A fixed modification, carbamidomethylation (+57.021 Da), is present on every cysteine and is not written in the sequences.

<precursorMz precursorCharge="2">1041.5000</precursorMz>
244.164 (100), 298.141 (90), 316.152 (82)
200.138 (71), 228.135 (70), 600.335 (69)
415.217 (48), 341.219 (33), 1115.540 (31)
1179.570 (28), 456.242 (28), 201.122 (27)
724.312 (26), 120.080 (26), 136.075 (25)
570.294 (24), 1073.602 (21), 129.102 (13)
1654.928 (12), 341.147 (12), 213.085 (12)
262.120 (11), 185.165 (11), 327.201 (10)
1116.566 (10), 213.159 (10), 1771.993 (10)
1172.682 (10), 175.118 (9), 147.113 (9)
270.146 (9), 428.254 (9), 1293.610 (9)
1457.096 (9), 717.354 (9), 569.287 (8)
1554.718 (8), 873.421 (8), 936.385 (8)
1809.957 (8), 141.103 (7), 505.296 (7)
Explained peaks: 147.113 y1, 244.164 y2, 456.242 y4, 570.294 y5, 717.354 y6, 1179.570 y10, 1293.610 y11, 1554.718 y13, 316.152 b3, 415.217 b4, 129.102 y1-H2O, 298.141 b3-H2O, 185.165 int IV-CO, 201.122 int SI, 213.159 int IV, 262.120 int NF, 327.201 int VLN, 724.312 int PFM(ox)AFN, 120.080 immonium F
Leading candidate: DSIVLNFNPFM(ox)AFNPDPK
P(correct): 0.99
PTMs: oxidation on M11
Chemical formula: C96H140N22O28S
Monoisotopic mass: 2080.9928 Da
Precursor mass error: -3.5 ppm
Source protein: Carnitine O-palmitoyltransferase 2, mitochondrial (Cpt2, P18886)
Location: 125-142
Protein's organism: Rattus norvegicus
Measured neutral mass: 2080.985 Da
Order not fixed by the main ion series: D1-I3, N6-F7, P9-A12, P15-D16
Probably mixed in: NLISPDLGVVFLNVPENLK, 2+, precursor 1041.09. Ions: 228.135 b2, 341.219 b3, 428.254 b4, 600.335 y5, 1073.602 y9

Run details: Taxon: Rattus norvegicus. Proteolytic enzyme: trypsin. Mass spectrometer used: Q Exactive.